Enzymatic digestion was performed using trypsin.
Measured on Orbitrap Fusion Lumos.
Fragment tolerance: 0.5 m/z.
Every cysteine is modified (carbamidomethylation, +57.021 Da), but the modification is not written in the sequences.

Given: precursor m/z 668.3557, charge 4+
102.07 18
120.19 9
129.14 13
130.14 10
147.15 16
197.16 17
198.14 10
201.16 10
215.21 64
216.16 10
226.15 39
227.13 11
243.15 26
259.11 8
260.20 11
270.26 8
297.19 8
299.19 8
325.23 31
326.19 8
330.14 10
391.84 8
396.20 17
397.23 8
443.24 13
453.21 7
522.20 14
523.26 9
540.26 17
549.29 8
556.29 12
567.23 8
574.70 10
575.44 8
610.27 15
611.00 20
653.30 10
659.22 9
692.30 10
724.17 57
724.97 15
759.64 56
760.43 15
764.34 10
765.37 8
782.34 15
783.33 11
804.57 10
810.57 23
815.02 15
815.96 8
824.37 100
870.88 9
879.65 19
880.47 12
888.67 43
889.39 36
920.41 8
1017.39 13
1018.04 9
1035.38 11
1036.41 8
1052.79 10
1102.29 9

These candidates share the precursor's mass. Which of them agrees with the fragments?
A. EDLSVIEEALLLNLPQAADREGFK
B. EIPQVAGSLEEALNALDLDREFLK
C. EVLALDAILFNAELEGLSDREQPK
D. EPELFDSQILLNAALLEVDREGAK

Selected: B, EIPQVAGSLEEALNALDLDREFLK. Matched b and y fragment ions: 1 for A, 22 for B, 4 for C and 6 for D.

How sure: firm
Explained peaks: 102.07 = a1+, 120.19 = F immonium, 129.14 = y1-H2O+, 147.15 = y1+, 215.21 = a2+, 243.15 = b2+, 260.20 = y2+, 391.84 = b8++, 549.29 = b5-H2O+, 567.23 = b5+, 610.27 = y10++ or a6+, 692.30 = y5+, 724.17 = y12++, 759.64 = y13++, 764.34 = b8-H2O+, 782.34 = b8+, 824.37 = y14++, 888.67 = y15++, 920.41 = y7+, 1017.39 = y18++, 1035.38 = y8+, 1036.41 = y8+ isotope, 1052.79 = y19++, 1102.29 = y20++